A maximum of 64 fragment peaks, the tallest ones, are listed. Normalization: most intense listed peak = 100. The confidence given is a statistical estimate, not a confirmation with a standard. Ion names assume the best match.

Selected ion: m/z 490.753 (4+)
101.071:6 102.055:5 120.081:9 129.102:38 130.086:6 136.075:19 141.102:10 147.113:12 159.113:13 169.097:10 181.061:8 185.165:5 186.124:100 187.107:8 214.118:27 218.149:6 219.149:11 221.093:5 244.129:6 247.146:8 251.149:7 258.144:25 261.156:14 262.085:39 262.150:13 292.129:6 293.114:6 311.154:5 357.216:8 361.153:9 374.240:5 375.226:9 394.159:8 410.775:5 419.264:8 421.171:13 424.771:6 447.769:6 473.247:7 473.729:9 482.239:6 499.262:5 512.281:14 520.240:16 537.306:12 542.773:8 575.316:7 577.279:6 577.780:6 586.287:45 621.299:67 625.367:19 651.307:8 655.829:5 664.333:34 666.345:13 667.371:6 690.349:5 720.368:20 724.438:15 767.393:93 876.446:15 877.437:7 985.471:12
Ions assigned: 147.11 (y1 +K), 499.26 (y4 +SHQ), 985.47 (y8), 542.77 (y9(2+) +V), 586.29 (y10(2+) +S), 664.33 (y12(2+) +GV), 292.13 (b3 +AGY), 421.17 (b4 +E), 520.24 (b5 +V), 690.35 (b7 +IG), 876.45 (b9 +VS), 129.10 (y1-18), 130.09 (y1-17), 258.14 (y2-17), 482.24 (y4-17), 577.28 (y10-18(2+)), 577.78 (y10-17(2+)), 101.07 (a2), 244.13 (internal-GVS), 357.22 (internal-IGVS), 102.06 (imm. E), 136.08 (imm. Y)
Top hit: AGYEVIGVSVDNEKSHQK
Match confidence: 90%
Elemental formula: C84H134N24O30
Explained intensity: 31%
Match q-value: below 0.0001
Stretches of unproven order: A1-Y3, D11-K14, S15-Q17
Probable second peptide in the scan: NVTEYLNK [z=2] - 214.12 (b2), 261.16 (y2), 374.24 (y3), 537.31 (y4), 666.35 (y5), 767.39 (y6)

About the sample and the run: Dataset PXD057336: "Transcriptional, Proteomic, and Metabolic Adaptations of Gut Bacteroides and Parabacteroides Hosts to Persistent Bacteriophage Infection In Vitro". For digestion, trypsin was used. Spectra from Orbitrap Exploris 480, fragmentation method HCD.